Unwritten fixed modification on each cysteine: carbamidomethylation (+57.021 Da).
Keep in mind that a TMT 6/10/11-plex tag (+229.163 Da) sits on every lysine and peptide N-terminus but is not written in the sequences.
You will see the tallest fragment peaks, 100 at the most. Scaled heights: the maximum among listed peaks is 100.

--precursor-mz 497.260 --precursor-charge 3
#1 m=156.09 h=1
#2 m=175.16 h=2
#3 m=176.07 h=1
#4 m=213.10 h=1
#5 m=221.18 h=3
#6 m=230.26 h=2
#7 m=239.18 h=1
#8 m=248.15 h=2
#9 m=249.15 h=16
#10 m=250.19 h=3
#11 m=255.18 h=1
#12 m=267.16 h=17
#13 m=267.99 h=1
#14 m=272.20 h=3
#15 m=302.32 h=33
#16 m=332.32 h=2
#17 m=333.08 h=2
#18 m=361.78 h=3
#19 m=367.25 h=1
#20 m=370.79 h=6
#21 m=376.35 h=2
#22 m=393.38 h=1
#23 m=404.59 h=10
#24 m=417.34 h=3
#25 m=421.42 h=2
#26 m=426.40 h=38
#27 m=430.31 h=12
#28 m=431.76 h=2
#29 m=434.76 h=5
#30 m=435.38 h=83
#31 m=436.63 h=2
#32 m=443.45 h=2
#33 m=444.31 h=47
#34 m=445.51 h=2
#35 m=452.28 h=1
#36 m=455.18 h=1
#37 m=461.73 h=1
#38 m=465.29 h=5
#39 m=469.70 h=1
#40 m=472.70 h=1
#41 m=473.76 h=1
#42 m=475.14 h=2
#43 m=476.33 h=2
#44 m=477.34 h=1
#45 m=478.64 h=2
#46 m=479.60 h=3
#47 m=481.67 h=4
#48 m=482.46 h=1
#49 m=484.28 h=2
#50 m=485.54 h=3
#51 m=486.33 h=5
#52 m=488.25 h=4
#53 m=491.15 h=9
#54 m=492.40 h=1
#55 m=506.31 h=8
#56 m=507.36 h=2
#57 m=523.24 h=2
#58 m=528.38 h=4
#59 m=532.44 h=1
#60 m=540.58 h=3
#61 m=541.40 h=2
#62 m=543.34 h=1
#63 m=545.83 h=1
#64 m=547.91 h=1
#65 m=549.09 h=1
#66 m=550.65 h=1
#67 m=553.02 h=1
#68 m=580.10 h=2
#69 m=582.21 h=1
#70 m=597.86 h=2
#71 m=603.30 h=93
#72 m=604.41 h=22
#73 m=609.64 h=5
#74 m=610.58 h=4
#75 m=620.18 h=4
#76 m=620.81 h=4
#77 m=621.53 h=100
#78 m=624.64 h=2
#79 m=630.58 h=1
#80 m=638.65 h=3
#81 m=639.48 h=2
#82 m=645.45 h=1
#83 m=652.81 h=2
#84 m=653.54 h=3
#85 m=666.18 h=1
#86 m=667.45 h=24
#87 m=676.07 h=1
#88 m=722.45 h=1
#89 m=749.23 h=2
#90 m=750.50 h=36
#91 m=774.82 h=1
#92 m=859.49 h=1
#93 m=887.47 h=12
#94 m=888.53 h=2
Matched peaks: 272.20: y2, 603.30: y5, 302.32: y5++, 370.79: y6++, 621.53: b3, 750.50: b4, 887.47: b5, 444.31: b5++, 528.38: b7++, 417.34: y3-H2O, 426.40: y7-H2O++, 435.38: y3 or y7++, 506.31: y4 or b2, 604.41: y5 13C, 888.53: b5 13C
Sequence: YLDEHPAYPR 0.99
Chemical formula: C66[13C]4H101N16[15N]O19 | Calculated monoisotopic mass: 1488.7564 Da | Share of listed intensity explained: 68% | Bond coverage: 5 of 9 | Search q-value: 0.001 | Precursor neutral mass: 1488.758 Da | Residues whose order the peaks leave open: Y1-D3, P6-A7, P9-R10

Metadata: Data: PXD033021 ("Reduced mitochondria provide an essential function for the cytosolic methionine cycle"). In terms of species, the sample is from Paratrimastix pyriformis. Experimental condition: material: cells; tmt channels: differential centrifugation subcellular fractions (LOPIT). The digest was prepared with trypsin. The peptide ions were fragmented by CID; the mass spectrometer was Orbitrap Fusion. MS2 resolution: low (0.5 m/z tolerance).